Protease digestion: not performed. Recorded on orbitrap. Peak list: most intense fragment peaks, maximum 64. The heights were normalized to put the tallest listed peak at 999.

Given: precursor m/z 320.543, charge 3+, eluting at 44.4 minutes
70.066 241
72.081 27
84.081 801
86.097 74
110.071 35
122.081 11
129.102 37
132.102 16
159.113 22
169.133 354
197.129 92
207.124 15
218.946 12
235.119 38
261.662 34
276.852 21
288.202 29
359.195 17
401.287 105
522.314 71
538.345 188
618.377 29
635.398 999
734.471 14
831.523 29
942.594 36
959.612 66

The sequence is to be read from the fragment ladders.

The precursor ion at m/z 320.543 carries charge 3+, so its neutral mass is 958.607 Da.

With water plus a proton (19.018) as the starting point, the y ladder from the C-terminus reads:
y1 132.102: +113.084 = L/I
y2 288.202: +156.100 = R
y3 401.287: +113.085 = L/I
y4 538.345: +137.058 = H
y5 635.398: +97.053 = P
y6 734.471: +99.073 = V
y7 831.523: +97.052 = P
Last y ion to MH+: 128.09 = K

Spectrum assigned to KPVPHLRL (calc. 958.608 Da). These steps cannot tell L from I.

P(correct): 0.99
Annotation:
70.066,imm. P
72.081,imm. V
84.081,imm. K-NH3
86.097,imm. L/I
110.071,imm. H
132.102,y1+
169.133,internal-PV-CO
197.129,internal-PV
207.124,internal-PH-CO
235.119,internal-PH
288.202,y2+
401.287,y3+
538.345,y4+
618.377,y5-NH3+
635.398,y5+
734.471,y6+
831.523,y7+
959.612,p+